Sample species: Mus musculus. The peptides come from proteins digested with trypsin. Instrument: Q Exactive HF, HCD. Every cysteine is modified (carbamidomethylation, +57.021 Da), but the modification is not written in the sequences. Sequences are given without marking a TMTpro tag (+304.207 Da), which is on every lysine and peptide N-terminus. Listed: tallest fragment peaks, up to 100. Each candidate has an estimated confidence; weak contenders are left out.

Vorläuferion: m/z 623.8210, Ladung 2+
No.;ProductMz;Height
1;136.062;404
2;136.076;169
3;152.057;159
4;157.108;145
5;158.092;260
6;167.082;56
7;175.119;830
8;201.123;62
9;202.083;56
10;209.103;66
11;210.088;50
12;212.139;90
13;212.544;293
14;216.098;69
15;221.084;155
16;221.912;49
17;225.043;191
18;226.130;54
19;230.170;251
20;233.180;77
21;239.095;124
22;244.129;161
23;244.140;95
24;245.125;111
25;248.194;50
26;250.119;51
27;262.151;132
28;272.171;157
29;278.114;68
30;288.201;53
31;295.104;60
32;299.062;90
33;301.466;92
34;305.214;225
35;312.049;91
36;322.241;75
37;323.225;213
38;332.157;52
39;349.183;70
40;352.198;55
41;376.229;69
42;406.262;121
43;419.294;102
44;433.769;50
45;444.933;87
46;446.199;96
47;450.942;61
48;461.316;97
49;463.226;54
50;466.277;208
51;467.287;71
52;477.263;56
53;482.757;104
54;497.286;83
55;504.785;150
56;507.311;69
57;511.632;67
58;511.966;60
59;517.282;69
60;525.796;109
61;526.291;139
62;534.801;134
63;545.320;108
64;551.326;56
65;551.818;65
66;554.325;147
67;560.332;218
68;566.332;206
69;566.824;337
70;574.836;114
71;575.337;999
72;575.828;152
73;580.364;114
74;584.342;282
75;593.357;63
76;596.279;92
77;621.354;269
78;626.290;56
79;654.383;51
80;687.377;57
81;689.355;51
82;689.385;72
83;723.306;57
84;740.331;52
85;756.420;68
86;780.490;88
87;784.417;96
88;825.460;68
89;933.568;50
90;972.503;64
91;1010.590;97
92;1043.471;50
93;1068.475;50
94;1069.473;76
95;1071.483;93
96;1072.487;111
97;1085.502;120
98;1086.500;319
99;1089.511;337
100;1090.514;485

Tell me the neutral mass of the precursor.
1245.627 Da, found by subtracting 1.00728 from the m/z and multiplying the difference by 2.

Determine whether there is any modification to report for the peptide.
No reportable modification.

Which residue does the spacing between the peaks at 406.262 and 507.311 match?
It works out to 101.049, which fits threonine (T) (residue mass 101.048).

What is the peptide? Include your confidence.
{"TTNYNSSR": "99%"}

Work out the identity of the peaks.
m/z 175.119: y1
m/z 262.151: y2
m/z 349.183: y3
m/z 463.226: y4
m/z 626.290: y5
m/z 740.331: y6
m/z 406.262: b1
m/z 507.311: b2
m/z 621.354: b3
m/z 784.417: b4
m/z 157.108: y1-H2O
m/z 158.092: y1-NH3
m/z 244.140: y2-H2O
m/z 245.125: y2-NH3
m/z 332.157: y3-NH3
m/z 446.199: y4-NH3
m/z 723.306: y6-NH3
m/z 593.357: a3
m/z 756.420: a4
m/z 136.076: imm. Y
m/z 305.214: tag ion